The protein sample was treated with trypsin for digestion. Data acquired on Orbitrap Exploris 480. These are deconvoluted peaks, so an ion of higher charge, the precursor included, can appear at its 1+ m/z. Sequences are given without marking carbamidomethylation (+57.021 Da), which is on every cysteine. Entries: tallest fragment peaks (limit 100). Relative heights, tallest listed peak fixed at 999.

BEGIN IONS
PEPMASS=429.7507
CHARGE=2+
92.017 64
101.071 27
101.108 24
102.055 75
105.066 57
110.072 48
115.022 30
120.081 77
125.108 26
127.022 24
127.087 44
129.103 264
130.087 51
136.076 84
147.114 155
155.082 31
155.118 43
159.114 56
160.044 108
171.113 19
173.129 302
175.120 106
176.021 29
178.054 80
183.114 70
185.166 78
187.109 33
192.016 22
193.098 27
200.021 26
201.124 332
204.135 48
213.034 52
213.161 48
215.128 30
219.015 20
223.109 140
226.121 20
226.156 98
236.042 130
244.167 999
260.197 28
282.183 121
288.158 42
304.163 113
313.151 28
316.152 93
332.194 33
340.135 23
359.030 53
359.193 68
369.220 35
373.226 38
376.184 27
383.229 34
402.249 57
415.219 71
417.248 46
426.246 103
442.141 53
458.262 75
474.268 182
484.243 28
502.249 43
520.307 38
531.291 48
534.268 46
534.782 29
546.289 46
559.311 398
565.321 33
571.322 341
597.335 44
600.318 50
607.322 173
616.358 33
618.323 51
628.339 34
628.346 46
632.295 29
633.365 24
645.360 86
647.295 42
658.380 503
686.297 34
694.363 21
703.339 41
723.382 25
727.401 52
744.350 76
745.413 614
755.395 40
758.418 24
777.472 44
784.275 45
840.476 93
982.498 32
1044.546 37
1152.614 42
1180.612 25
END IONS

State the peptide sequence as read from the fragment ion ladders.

Precursor record: m/z 429.7507 | charge 2+ | neutral mass 857.487 Da.

Starting from water plus a proton (19.018), the y series reads from the C-terminus:
y1 147.114: +128.096 = K
y2 244.167: +97.053 = P
y3 359.193: +115.026 = D
y4 458.262: +99.069 = V
y5 559.311: +101.049 = T
y6 658.380: +99.069 = V
y7 745.413: +87.033 = S
MH+ exceeds the last y ion by 113.08, corresponding to L/I

Record: peptide LSVTVDPK, matched; mass 857.486 Da, calculated. The masses do not tell L from I, so that choice is not read from the ladders.

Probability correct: 0.99
Ion assignments: 244.167 [y2] | 745.413 [y7] | 658.380 [y6] | 559.311 [y5] | 201.124 [b2] | 173.129 [a2] | 129.103 [y1-H2O] | 147.114 [y1] | 282.183 [b3-H2O] | 226.156 [y2-H2O] | 316.152 [int(TVD)] | 458.262 [y4] | 415.219 [int(VTVD)] | 183.114 [b2-H2O] | 359.193 [y3] | 159.114 [int(SV-CO)] | 727.401 [y7-H2O] | 130.087 [y1-NH3] | 288.158 [int(SVT)] | 383.229 [b4-H2O] | 187.109 [int(SV)] | 101.108 [immonium K]